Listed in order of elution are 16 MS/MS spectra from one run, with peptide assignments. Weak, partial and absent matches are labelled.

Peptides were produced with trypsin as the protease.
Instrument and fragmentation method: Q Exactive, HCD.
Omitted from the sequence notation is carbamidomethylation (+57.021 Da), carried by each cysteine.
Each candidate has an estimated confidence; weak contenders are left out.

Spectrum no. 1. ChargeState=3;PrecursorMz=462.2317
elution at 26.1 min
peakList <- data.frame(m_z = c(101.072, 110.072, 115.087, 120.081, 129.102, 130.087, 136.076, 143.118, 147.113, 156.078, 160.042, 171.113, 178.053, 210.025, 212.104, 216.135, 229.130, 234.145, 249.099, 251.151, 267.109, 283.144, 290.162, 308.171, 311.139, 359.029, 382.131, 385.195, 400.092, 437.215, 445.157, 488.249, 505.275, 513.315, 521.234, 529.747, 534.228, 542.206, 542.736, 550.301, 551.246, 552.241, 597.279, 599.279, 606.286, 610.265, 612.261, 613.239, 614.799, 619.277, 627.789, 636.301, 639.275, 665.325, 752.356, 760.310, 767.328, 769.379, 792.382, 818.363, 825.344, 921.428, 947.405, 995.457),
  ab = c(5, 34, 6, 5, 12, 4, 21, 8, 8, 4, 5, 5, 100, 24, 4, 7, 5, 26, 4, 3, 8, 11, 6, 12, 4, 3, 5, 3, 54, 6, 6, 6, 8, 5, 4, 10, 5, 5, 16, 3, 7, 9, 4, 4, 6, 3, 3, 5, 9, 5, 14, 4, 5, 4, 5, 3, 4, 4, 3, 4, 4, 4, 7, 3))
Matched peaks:
| m/z | ion |
|---|---|
| 147.113 | y1 +K |
| 234.145 | y2 +S |
| 505.275 | y4 +NR[Deamidated] |
| 551.246 | y9²⁺ |
| 636.301 | y11²⁺ +GI |
| 171.113 | b2 +LG |
| 550.301 | b5 +IHE |
| 665.325 | b6 +D |
| 752.356 | b7 +S |
| 129.102 | y1-H2O |
| 130.087 | y1-NH3 |
| 216.135 | y2-H2O |
| 488.249 | y4-NH3 |
| 818.363 | y7-NH3 |
| 947.405 | y8-NH3 |
| 542.736 | y9-NH3²⁺ |
| 599.279 | y10-NH3²⁺ |
| 627.789 | y11-NH3²⁺ |
| 143.118 | a2 |
| 308.171 | GIH internal |
| 437.215 | GIHE internal |
| 101.072 | imm. Q |
| 110.072 | imm. H |
Match: LGIHEDSQNR[Deamidated]SK 0.90

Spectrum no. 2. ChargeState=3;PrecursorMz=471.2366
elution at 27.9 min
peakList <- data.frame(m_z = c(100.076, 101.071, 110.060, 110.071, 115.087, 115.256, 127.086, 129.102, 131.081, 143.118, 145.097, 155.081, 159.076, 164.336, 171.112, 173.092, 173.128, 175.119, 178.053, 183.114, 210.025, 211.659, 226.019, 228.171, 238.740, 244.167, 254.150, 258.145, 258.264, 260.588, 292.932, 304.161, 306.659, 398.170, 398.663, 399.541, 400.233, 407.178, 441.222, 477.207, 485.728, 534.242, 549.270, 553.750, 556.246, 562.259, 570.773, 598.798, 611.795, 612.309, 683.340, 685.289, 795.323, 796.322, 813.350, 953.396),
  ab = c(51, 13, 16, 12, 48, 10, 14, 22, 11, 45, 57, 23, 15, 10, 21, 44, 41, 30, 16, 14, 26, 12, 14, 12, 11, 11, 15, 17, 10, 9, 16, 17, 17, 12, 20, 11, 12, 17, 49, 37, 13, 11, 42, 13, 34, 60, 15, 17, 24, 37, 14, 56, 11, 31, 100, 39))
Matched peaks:
| m/z | ion |
|---|---|
| 175.119 | y1 +R |
| 304.161 | y2 +E |
| 441.222 | y3 +H |
| 556.246 | y4 +D |
| 685.289 | y5 +E |
| 570.773 | y9²⁺ |
| 173.092 | b2 +AT |
| 796.322 | y6-H2O |
| 398.663 | y6-H2O²⁺ |
| 477.207 | y7-NH3²⁺ |
| 562.259 | y9-NH3²⁺ |
| 611.795 | y10-NH3²⁺ |
| 155.081 | b2-H2O |
| 254.150 | b3-H2O |
| 145.097 | a2 |
| 244.167 | a3 |
| 143.118 | GL-CO internal |
| 171.112 | GL internal |
| 258.145 | TVG internal |
| 110.071 | imm. H |
Match: ATVGLRQ[Deamidated]EDHER 0.90

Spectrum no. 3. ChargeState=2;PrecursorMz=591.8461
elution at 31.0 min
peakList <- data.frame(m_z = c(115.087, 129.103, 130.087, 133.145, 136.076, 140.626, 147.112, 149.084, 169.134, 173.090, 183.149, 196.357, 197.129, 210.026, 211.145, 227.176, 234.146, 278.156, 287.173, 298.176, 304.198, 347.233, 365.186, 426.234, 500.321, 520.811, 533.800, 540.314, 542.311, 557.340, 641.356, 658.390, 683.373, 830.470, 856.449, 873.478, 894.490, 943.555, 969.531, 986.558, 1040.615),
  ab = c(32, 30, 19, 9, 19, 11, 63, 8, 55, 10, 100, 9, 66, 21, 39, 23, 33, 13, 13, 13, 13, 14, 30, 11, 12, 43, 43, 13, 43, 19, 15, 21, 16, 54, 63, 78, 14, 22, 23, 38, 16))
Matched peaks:
| m/z | ion |
|---|---|
| 147.112 | y1 +K |
| 304.198 | y2 +R[Deamidated] |
| 500.321 | y4 +PV |
| 557.340 | y5 +G |
| 658.390 | y6 +T |
| 873.478 | y8 +SQ |
| 986.558 | y9 +I |
| 542.311 | y10²⁺ +P |
| 197.129 | b2 +VP |
| 683.373 | b7 |
| 129.103 | y1-H2O |
| 130.087 | y1-NH3 |
| 287.173 | y2-NH3 |
| 540.314 | y5-NH3 |
| 641.356 | y6-NH3 |
| 856.449 | y8-NH3 |
| 969.531 | y9-NH3 |
| 533.800 | y10-NH3²⁺ |
| 169.134 | a2 |
| 183.149 | PI-CO internal |
| 211.145 | PI internal |
| 298.176 | PIS internal |
| 426.234 | PISQ internal |
Match: VPISQTGPVR[Deamidated]K 0.90

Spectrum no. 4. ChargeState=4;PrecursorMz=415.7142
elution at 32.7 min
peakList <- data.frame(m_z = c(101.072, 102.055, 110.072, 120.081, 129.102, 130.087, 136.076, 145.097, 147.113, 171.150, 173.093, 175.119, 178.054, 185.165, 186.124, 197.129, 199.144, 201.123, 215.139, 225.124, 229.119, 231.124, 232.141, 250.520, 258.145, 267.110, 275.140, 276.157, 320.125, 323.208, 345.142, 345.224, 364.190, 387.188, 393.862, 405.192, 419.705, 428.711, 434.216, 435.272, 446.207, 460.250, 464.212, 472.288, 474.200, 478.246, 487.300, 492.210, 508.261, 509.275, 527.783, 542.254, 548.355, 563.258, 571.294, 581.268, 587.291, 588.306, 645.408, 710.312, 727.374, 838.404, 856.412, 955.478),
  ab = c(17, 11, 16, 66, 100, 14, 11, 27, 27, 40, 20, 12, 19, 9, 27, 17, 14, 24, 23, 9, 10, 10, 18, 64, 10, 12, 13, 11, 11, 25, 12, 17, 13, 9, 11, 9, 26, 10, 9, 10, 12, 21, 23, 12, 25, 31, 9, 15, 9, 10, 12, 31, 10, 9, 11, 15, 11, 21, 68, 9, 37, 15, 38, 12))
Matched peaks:
| m/z | ion |
|---|---|
| 147.113 | y1 +K |
| 276.157 | y2 +E |
| 405.192 | y3 +E |
| 542.254 | y4 +H |
| 727.374 | y6 +GK |
| 364.190 | y6²⁺ |
| 856.412 | y7 +E |
| 428.711 | y7²⁺ |
| 955.478 | y8 +V |
| 478.246 | y8²⁺ |
| 527.783 | y9²⁺ +V |
| 173.093 | b2 +TA |
| 345.142 | b4 +DG |
| 492.210 | b5 +F |
| 129.102 | y1-H2O |
| 130.087 | y1-NH3 |
| 258.145 | y2-H2O |
| 387.188 | y3-H2O |
| 838.404 | y7-H2O |
| 419.705 | y7-H2O²⁺ |
| 474.200 | b5-H2O |
| 587.291 | b6-H2O |
| 145.097 | a2 |
| 464.212 | a5 |
| 320.125 | DGF internal |
| 102.055 | imm. E |
| 110.072 | imm. H |
| 120.081 | imm. F |
Match: TADGFIVVEGKHEEK isolated at M+1 0.99

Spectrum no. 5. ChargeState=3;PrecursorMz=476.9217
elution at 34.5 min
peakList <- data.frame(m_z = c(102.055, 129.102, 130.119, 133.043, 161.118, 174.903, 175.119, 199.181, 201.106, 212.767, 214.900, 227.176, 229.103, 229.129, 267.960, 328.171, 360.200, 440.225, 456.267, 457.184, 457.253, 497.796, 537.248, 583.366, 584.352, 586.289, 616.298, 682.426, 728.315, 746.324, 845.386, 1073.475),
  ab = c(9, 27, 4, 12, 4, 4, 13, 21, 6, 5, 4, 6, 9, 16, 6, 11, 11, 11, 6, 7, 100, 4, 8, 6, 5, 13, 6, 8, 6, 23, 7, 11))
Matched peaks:
| m/z | ion |
|---|---|
| 175.119 | y1 +R |
| 360.200 | y3 +GQ |
| 457.253 | y4 +P |
| 229.129 | y4²⁺ |
| 586.289 | y5 +E |
| 746.324 | y6 +C |
| 845.386 | y7 +V |
| 1073.475 | y9 +PM |
| 537.248 | y9²⁺ |
| 227.176 | b2 +LL |
| 583.366 | b5 +KPM |
| 682.426 | b6 +V |
| 440.225 | y4-NH3 |
| 728.315 | y6-H2O |
| 199.181 | a2 |
| 201.106 | PM-CO internal |
| 229.103 | PM internal |
| 328.171 | PMV internal |
| 456.267 | KPMV internal |
| 102.055 | imm. E |
| 133.043 | imm. C(cam) |
Match: LLKPMVCEPGQR isolated at M+1 0.99

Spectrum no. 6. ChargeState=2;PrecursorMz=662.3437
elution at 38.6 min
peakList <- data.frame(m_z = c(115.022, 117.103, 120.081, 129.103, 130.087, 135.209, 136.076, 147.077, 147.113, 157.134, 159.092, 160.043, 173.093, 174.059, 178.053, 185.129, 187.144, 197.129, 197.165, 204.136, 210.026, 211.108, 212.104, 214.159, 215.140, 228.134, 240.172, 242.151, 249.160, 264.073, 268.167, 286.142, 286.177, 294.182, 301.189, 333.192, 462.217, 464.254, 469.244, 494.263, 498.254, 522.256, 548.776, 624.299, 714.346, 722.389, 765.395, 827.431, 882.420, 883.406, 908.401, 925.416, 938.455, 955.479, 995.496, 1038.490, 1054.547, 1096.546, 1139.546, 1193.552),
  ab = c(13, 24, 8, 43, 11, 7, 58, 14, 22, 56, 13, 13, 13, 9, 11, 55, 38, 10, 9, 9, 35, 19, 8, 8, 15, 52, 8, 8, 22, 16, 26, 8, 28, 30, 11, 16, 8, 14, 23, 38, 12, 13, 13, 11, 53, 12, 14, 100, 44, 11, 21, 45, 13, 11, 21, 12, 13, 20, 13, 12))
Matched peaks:
| m/z | ion |
|---|---|
| 147.113 | y1 +K |
| 294.182 | y2 +F |
| 494.263 | y4 +AE |
| 765.395 | y6 +NR[Deamidated] |
| 925.416 | y7 +C |
| 1038.490 | y8 +L |
| 1139.546 | y9 +T |
| 185.129 | b2 +IA |
| 286.177 | b3 +T |
| 129.103 | y1-H2O |
| 130.087 | y1-NH3 |
| 908.401 | y7-NH3 |
| 1193.552 | y10-NH3 |
| 268.167 | b3-H2O |
| 157.134 | a2 |
| 120.081 | imm. F |
Match: IATLCNR[Deamidated]AEFK 0.90

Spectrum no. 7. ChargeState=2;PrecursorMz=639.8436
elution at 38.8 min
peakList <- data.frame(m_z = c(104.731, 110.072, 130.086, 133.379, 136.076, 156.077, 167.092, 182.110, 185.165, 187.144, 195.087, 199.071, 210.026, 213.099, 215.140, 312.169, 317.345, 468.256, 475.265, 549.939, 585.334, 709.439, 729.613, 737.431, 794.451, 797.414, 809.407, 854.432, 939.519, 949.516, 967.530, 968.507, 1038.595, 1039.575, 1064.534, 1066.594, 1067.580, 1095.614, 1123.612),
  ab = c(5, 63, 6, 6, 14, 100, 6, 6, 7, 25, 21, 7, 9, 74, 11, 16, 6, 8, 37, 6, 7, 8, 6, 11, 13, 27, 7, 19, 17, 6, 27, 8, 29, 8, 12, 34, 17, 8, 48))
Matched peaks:
| m/z | ion |
|---|---|
| 156.077 | y1 +H |
| 213.099 | y2 +G |
| 312.169 | y3 +V |
| 949.516 | y9 |
| 475.265 | y9²⁺ |
| 1064.534 | y10 +D |
| 215.140 | b2 +TL |
| 585.334 | b5 +DVR |
| 797.414 | b7 +PD |
| 854.432 | b8 +G |
| 967.530 | b9 +I |
| 1066.594 | b10 +V |
| 1123.612 | b11 +G |
| 195.087 | y2-H2O |
| 187.144 | a2 |
| 1038.595 | a10 |
| 1095.614 | a11 |
| 468.256 | DVRP internal |
| 110.072 | imm. H |
Match: TLDVRPDGIVGH 0.99

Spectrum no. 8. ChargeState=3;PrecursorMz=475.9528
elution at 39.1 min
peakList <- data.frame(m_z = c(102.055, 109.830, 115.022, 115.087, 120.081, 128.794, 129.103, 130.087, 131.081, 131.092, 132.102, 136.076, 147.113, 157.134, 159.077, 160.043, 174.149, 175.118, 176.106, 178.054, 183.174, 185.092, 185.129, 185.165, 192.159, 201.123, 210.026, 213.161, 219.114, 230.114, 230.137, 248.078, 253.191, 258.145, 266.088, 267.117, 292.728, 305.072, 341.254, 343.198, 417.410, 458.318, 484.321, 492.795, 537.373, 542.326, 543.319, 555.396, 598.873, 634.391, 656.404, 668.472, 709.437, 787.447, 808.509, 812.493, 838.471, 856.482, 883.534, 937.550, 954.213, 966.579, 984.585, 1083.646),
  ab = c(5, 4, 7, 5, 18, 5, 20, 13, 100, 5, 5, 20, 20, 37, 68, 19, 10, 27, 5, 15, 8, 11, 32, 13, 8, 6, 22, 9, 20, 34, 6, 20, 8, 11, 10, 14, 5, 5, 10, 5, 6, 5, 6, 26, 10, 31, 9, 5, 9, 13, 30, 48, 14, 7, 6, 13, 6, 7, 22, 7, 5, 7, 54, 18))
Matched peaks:
| m/z | ion |
|---|---|
| 147.113 | y1 +K |
| 812.493 | y7 |
| 984.585 | y9 +TA |
| 492.795 | y9²⁺ |
| 1083.646 | y10 +V |
| 542.326 | y10²⁺ |
| 598.873 | y11²⁺ +L |
| 634.391 | y12²⁺ +A |
| 159.077 | b2 +SA |
| 230.114 | b3 +A |
| 343.198 | b4 +L |
| 543.319 | b6 +VT |
| 883.534 | b9 +ALR |
| 129.103 | y1-H2O |
| 130.087 | y1-NH3 |
| 258.145 | y2-H2O |
| 966.579 | y9-H2O |
| 131.081 | a2 |
| 157.134 | AL-CO internal |
| 185.129 | AL internal |
| 185.165 | LV-CO internal |
| 201.123 | VT internal |
| 213.161 | LV internal |
| 102.055 | imm. E |
Match: SAALVTALRPAVEK 0.98

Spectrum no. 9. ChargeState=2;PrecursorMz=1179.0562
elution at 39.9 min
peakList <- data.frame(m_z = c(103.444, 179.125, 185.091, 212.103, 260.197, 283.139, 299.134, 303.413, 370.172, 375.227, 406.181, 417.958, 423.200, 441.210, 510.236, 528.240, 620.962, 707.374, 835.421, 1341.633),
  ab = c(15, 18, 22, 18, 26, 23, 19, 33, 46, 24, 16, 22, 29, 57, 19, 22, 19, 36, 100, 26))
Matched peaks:
| m/z | ion |
|---|---|
| 260.197 | y2 +IK |
| 375.227 | y3 +D |
| 707.374 | y6 +ANF |
| 835.421 | y8 +GA |
| 185.091 | b2 +SP |
| 299.134 | b3 +N |
| 370.172 | b4 +A |
| 441.210 | b5 +A |
| 528.240 | b6 +S |
| 423.200 | b5-H2O |
| 510.236 | b6-H2O |
| 212.103 | PN internal |
| 283.139 | PNA internal |
Match: SPNAASTSSN[Deamidated]VTM[Oxidation]TRGAANFDIK 0.50 or SPNAASTSSNVTM[Oxidation]TRGAAN[Deamidated]FDIK 0.35

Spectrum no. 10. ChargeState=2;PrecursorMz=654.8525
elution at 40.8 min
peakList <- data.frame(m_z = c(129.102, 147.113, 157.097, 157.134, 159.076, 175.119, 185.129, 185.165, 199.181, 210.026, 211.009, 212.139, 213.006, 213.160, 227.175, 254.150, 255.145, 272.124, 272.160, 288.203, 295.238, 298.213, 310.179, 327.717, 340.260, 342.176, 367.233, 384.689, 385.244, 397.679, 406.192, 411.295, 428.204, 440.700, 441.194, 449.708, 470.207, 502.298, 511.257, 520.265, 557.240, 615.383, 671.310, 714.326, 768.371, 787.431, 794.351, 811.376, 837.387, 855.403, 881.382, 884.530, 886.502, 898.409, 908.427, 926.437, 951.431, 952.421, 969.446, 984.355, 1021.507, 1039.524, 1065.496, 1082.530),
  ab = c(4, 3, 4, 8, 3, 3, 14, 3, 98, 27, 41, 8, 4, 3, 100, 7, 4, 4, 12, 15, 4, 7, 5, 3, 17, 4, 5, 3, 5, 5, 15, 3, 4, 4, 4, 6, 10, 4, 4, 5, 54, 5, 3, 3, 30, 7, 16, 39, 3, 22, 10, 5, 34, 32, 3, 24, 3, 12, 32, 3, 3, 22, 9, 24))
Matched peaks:
| m/z | ion |
|---|---|
| 147.113 | y1 +K |
| 310.179 | y2 +Y |
| 470.207 | y3 +C |
| 557.240 | y4 +S |
| 714.326 | y5 +R[Deamidated] |
| 811.376 | y6 +P |
| 406.192 | y6²⁺ |
| 898.409 | y7 +S |
| 449.708 | y7²⁺ |
| 969.446 | y8 +A |
| 1082.530 | y9 +L |
| 227.175 | b2 +LL |
| 340.260 | b3 +L |
| 411.295 | b4 +A |
| 129.102 | y1-H2O |
| 794.351 | y6-NH3 |
| 397.679 | y6-NH3²⁺ |
| 881.382 | y7-NH3 |
| 440.700 | y7-H2O²⁺ |
| 441.194 | y7-NH3²⁺ |
| 951.431 | y8-H2O |
| 952.421 | y8-NH3 |
| 1065.496 | y9-NH3 |
| 199.181 | a2 |
| 157.134 | LA-CO internal |
| 159.076 | AS internal |
| 185.129 | LA internal |
| 254.150 | LAS-H2O internal |
| 255.145 | PR[Deamidated] internal |
| 272.160 | LAS internal |
| 298.213 | LLA internal |
| 342.176 | SPR[Deamidated] internal |
| 385.244 | LLAS internal |
Match: LLLASPR[Deamidated]SCYK 0.90

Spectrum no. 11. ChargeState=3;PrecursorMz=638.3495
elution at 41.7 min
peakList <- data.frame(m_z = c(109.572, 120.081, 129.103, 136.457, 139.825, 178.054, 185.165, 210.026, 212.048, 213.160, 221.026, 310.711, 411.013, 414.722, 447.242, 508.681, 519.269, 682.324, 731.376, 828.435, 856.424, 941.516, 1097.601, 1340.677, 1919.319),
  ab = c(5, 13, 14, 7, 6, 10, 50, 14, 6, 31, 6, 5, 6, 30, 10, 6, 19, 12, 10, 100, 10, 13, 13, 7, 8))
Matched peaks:
| m/z | ion |
|---|---|
| 447.242 | y3 +HYK |
| 731.376 | y6 +GNL |
| 828.435 | y7 +P |
| 414.722 | y7²⁺ |
| 941.516 | y8 +I |
| 1097.601 | y10 +GV |
| 213.160 | b2 +VI |
| 129.103 | y1-H2O |
| 185.165 | a2 |
| 519.269 | PGNLH internal |
Match: VIVAM[Oxidation]ERGVIPGNLHYK isolated at M+1 0.90

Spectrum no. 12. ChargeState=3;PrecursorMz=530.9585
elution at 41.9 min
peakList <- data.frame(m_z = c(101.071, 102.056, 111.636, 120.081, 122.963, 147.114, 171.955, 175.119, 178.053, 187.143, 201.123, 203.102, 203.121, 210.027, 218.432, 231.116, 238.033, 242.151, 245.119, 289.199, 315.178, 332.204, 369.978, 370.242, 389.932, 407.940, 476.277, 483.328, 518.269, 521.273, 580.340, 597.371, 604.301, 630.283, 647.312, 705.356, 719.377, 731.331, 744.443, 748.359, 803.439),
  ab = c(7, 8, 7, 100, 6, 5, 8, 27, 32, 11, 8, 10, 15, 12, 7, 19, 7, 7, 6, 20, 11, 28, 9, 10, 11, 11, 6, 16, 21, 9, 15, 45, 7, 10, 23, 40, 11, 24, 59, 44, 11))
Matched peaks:
| m/z | ion |
|---|---|
| 175.119 | y1 +R |
| 332.204 | y2 +R[Deamidated] |
| 518.269 | y4 +AD |
| 647.312 | y5 +E |
| 748.359 | y6 +T |
| 370.242 | b4 |
| 483.328 | b5 +I |
| 597.371 | b6 +N |
| 744.443 | b7 +F |
| 315.178 | y2-NH3 |
| 630.283 | y5-NH3 |
| 731.331 | y6-NH3 |
| 201.123 | VT internal |
| 242.151 | GIA internal |
| 102.056 | imm. E |
| 120.081 | imm. F |
Match: KGIAINFVTEADR[Deamidated]R 0.90

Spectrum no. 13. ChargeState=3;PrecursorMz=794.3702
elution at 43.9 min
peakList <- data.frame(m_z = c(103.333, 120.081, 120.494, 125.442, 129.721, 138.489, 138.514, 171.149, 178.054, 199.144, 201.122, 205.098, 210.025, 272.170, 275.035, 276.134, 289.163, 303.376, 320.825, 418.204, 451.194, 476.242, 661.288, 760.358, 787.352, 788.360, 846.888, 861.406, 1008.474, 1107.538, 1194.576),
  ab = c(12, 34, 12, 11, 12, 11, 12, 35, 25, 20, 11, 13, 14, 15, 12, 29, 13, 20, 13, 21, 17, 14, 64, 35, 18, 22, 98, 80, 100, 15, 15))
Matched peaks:
| m/z | ion |
|---|---|
| 289.163 | y3 +GGR |
| 418.204 | y4 +E |
| 661.288 | y6 +NE |
| 760.358 | y7 +V |
| 861.406 | y8 +T |
| 1008.474 | y9 +F |
| 1107.538 | y10 +V |
| 1194.576 | y11 +S |
| 199.144 | b2 +VV |
| 787.352 | b8 |
| 171.149 | a2 |
| 788.360 | parent-NH3³⁺ |
| 201.122 | TV internal |
| 120.081 | imm. F |
Match: VVDDASEAPGTGSSVFTVNEEGGR isolated at M+1 0.90

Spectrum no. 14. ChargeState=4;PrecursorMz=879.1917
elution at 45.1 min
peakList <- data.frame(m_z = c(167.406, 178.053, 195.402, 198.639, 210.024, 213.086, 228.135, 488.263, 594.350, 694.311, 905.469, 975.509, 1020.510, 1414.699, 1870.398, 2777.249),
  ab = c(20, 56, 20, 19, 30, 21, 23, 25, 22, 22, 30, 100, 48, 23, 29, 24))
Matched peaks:
| m/z | ion |
|---|---|
| 975.509 | y9 |
| 488.263 | y9²⁺ |
| 228.135 | b3 +VAG |
| 905.469 | b18²⁺ |
| 1020.510 | b20²⁺ +ET |
| 213.086 | PD internal |
Match: VAGLGLDKKPLNQSADSDETPDTANPADTSLLMK isolated at M+1 0.60

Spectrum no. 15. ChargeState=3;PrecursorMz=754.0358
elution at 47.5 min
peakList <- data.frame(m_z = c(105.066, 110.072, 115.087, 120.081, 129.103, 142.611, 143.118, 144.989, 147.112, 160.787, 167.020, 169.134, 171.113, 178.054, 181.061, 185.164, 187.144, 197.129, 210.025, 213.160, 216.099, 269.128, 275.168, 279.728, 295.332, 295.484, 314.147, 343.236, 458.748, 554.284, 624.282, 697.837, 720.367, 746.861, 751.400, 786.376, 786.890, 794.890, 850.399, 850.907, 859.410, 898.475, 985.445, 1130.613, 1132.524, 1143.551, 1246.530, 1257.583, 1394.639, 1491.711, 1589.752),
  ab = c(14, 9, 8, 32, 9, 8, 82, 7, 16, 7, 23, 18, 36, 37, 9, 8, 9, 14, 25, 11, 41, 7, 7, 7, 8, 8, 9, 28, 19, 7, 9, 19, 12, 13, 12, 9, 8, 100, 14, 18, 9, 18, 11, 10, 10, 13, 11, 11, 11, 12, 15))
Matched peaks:
| m/z | ion |
|---|---|
| 147.112 | y1 +K |
| 343.236 | y3 +PV |
| 751.400 | y6 +FFN |
| 898.475 | y7 +F |
| 1143.551 | y9 +NM |
| 697.837 | y11²⁺ +HN |
| 1491.711 | y12 +P |
| 794.890 | y13²⁺ +P |
| 859.410 | y14²⁺ +E |
| 171.113 | b2 +AV |
| 129.103 | y1-H2O |
| 786.376 | y13-NH3²⁺ |
| 850.399 | y14-H2O²⁺ |
| 850.907 | y14-NH3²⁺ |
| 143.118 | a2 |
| 169.134 | PV-CO internal |
| 197.129 | PV internal |
| 110.072 | imm. H |
| 120.081 | imm. F |
Match: AVSQ[Deamidated]REPPHNNMFFFNPVK 0.80 or AVSQREPPHNNMFFFNPVK isolated at M+1 0.05
A deamidated peptide is hard to tell from a heavier isotope of the unmodified one.

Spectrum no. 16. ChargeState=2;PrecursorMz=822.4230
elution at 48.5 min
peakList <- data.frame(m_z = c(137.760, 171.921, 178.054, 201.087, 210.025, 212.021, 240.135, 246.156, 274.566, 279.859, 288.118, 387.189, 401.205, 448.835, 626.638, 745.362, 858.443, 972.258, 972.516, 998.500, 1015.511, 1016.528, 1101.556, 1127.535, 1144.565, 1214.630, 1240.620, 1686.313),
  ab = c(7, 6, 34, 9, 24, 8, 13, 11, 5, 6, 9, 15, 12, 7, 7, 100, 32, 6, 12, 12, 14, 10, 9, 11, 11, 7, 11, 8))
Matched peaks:
| m/z | ion |
|---|---|
| 246.156 | y2 +AR |
| 745.362 | y6 |
| 858.443 | y7 +L |
| 387.189 | b4 |
| 240.135 | b3-H2O |
| 201.087 | AE internal |
| 288.118 | SAE internal |
| 401.205 | SAEL internal |
Match: VSAELERLPSWEAR isolated at M+1 0.75